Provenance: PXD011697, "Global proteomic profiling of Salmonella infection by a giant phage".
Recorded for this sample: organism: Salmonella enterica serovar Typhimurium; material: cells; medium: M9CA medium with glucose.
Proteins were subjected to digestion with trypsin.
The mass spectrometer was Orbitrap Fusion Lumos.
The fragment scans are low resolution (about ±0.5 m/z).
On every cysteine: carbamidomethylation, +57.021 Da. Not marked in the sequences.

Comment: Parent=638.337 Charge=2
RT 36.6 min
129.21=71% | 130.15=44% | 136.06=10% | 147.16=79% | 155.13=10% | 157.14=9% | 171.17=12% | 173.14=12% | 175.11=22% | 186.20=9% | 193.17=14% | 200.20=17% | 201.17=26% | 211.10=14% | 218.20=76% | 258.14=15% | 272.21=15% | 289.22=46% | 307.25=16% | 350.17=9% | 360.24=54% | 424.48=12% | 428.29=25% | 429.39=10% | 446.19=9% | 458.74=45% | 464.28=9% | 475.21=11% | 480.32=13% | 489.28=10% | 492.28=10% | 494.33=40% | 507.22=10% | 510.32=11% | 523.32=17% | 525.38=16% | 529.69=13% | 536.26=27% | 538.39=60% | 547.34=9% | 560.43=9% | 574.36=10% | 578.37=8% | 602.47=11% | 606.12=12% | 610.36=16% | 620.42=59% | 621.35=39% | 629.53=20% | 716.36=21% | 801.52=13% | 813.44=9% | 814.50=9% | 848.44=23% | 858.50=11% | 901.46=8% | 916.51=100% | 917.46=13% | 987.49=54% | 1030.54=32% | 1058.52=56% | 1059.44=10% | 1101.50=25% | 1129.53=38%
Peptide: AEARPIYDAAAK, probability 0.99
PTMs: none
Chemical formula: C56H90N16O18
Calculated monoisotopic mass: 1274.6619 Da
Intensity explained: 64%
Bonds covered: 8 of 11
Stretches of unproven order: A1-E2, A3-R4, I6-Y7
What each peak is: y1-H2O 129.21 | Imm-Y 136.06 | y1 147.16 | a2 173.14 | y2-H2O 200.20 | b2 or y2-NH3 201.17 | y2 218.20 | b3 or y3-NH3 272.21 | y3 289.22 | y4 360.24 | b4 428.29 | b4 iso1 429.39 | b8 2+ 458.74 | y5 475.21 | b5-H2O 507.22 | b5 525.38 | y10 2+ 538.39 | a6 610.36 | b6-H2O 620.42 | prec-H2O 2+ 629.53 | b7 801.52 | y8 848.44 | b8 916.51 | b8 iso1 917.46 | b9 987.49 | b10 1058.52 | b10 iso1 1059.44 | b11 1129.53